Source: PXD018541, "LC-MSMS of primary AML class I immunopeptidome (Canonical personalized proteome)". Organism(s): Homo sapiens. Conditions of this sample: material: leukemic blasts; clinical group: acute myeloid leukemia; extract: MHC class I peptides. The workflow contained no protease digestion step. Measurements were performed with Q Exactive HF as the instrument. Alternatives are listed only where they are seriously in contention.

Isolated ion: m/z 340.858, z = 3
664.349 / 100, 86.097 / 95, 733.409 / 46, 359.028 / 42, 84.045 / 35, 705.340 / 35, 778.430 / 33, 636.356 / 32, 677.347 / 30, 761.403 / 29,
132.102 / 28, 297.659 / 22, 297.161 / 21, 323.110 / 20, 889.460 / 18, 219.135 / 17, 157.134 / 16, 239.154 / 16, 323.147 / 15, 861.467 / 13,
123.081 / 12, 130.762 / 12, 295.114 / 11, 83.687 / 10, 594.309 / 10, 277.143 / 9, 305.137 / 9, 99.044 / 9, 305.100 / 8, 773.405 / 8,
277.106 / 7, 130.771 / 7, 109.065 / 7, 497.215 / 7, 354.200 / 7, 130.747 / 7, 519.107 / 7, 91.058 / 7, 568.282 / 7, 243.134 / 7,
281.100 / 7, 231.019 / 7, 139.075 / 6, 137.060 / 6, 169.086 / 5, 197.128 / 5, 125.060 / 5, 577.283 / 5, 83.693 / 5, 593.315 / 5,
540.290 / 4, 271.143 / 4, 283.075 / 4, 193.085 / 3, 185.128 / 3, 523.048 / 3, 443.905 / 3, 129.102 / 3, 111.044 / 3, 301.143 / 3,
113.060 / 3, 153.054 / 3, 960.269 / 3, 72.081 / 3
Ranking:
- ALHDRAPQL (confidence 95%)
Modifications: none
Formula: C44H73N15O13
Calculated mass: 1019.5512 Da
Backbone bonds with an ion: 5 of 8
Protein: Set1/Ash2 histone methyltransferase complex subunit ASH2 (ASH2L, Q9UBL3)
Species: Homo sapiens
Peak labels:
| m/z | ion |
|---|---|
| 84.045 | Imm-Q-17 |
| 86.097 | Imm-L/I |
| 132.102 | y1 |
| 157.134 | a2 |
| 185.128 | b2 |
| 243.134 | y2-17 |
| 297.161 | b5^2+ |
| 593.315 | b5 |
| 636.356 | a6 |
| 664.349 | b6 |
| 733.409 | a7 |
| 761.403 | b7 |
| 861.467 | a8 |
| 889.460 | b8 |